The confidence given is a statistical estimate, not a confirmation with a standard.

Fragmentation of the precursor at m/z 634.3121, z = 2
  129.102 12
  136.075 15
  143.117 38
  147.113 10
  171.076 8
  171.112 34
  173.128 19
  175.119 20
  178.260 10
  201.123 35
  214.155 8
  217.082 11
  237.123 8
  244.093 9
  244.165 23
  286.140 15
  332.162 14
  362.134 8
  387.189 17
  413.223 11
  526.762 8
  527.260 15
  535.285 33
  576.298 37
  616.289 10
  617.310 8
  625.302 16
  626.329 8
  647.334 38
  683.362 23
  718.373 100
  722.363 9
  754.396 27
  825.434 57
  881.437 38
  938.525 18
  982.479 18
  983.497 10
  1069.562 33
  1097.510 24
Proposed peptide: GLDTYAAGSTSPK [0.99]
PTMs: none; Theoretical neutral mass: 1266.6092 Da; Error: +0.4 ppm; Intensity explained: 52%; Backbone bonds with an ion: 8 of 12; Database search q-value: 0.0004; Cleavage: one end was not made by the enzyme; Order not fixed by the main ion series: G1-L2, G8-S11
Ion assignments: 129.10 (y1-H2O), 136.08 (Y immonium), 143.12 (a2), 147.11 (y1), 171.11 (b2), 217.08 (int. DT), 244.17 (y2), 286.14 (b3), 387.19 (b4), 576.30 (y6), 625.30 (p-H2O²⁺), 647.33 (y7), 718.37 (y8), 881.44 (y9), 982.48 (y10), 1097.51 (y11)

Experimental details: Sample details: organism: Saccharomyces cerevisiae. Digest: trypsin. The peptide ions were fragmented by HCD.